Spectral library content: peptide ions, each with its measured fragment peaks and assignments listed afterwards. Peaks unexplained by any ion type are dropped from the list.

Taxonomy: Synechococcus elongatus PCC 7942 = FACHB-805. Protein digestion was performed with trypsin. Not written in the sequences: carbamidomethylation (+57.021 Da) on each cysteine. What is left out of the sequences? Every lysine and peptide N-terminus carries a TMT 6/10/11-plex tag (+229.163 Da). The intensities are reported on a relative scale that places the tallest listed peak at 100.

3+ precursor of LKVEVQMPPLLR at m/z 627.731
112.0874 [7] immonium R-NH3
158.0925 [16] y1-NH3
167.1179 [3] internal-PP-CO
175.1191 [79] y1
183.1493 [6] internal-PL-CO
195.1129 [4] internal-PP
211.1442 [6] internal-PL
228.1345 [3] internal-VQ
230.1704 [81] whole tag
271.1765 [8] y2-NH3
288.2027 [8] y2
298.1999 [6] y5²⁺
308.1975 [9] internal-PPL
315.2592 [11] a1
343.2542 [13] b1
350.7597 [15] b2²⁺
400.2936 [8] b3²⁺
421.2810 [10] internal-PPLL
464.8158 [66] b4²⁺
481.3147 [6] y4-NH3
498.3401 [15] y4
514.3500 [39] b5²⁺
578.3795 [100] b6²⁺
595.3932 [64] y5
622.0612 [8] prec-NH3³⁺
635.3857 [3] b7-NH3²⁺
643.8993 [58] b7²⁺
692.4258 [4] b8²⁺
700.5123 [5] b2
726.4332 [13] y6
769.9685 [12] y11²⁺
837.4682 [7] y7-NH3
854.4886 [15] y7
928.6237 [9] b4
953.5610 [18] y8
1027.6958 [7] b5
1082.6035 [13] y9
1155.7505 [13] b6
1181.6747 [13] y10
1286.7859 [3] b7
Match confidence: 0.99

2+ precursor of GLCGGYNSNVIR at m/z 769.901
112.0872 [7] immonium R-NH3
136.0757 [31] immonium Y
158.0925 [12] y1-NH3
175.1191 [79] y1
202.0826 [10] internal-NS
230.1705 [100] whole tag
271.1766 [19] y2-NH3
278.1145 [10] internal-YN
287.1917 [40] b1
288.2033 [10] y2
372.2810 [32] a2
400.2757 [29] b2
484.2882 [10] y4-NH3
501.3128 [8] y4
532.3126 [12] a3
560.3077 [18] b3
588.3474 [11] y5
617.3271 [11] b4
674.3502 [42] b5
685.3636 [9] y6-NH3
760.8972 [8] prec-H2O²⁺
761.3911 [13] prec-NH3²⁺
809.4174 [9] a6
837.4125 [39] b6
922.4777 [8] y8
951.4547 [15] b7
979.4944 [21] y9
1038.4874 [13] b8
1124.5344 [8] a9
1139.5291 [34] y10
1152.5302 [43] b9
1251.6053 [13] b10
Match confidence: 0.99

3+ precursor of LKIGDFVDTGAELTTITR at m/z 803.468
112.0874 [5] immonium R-NH3
120.0812 [28] immonium F
158.0926 [10] y1-NH3
175.1192 [44] y1
197.1288 [6] internal-LT-H2O
215.1393 [5] internal-LT
230.1705 [84] whole tag
259.1402 [5] y2-NH3
276.1668 [4] y2
315.2591 [7] a1
343.2544 [13] b1
350.7601 [12] b2²⁺
407.3024 [4] b3²⁺
435.8132 [5] b4²⁺
493.3264 [100] b5²⁺
566.8607 [23] b6²⁺
591.3458 [9] y5
616.3950 [12] b7²⁺
673.9081 [35] b8²⁺
704.4308 [15] y6
724.4327 [5] b9²⁺
752.9427 [14] b10²⁺
788.4618 [11] b11²⁺
797.7957 [5] prec-NH3³⁺
833.4711 [8] y7
852.9835 [17] b12²⁺
904.5117 [6] y8
961.5336 [15] y9
985.6440 [8] b5
1062.5802 [30] y10
1177.6074 [21] y11
1276.6746 [7] y12
1277.6877 [9] y12 iso1
1423.7426 [17] y13
1595.7958 [7] y15
Match confidence: 0.99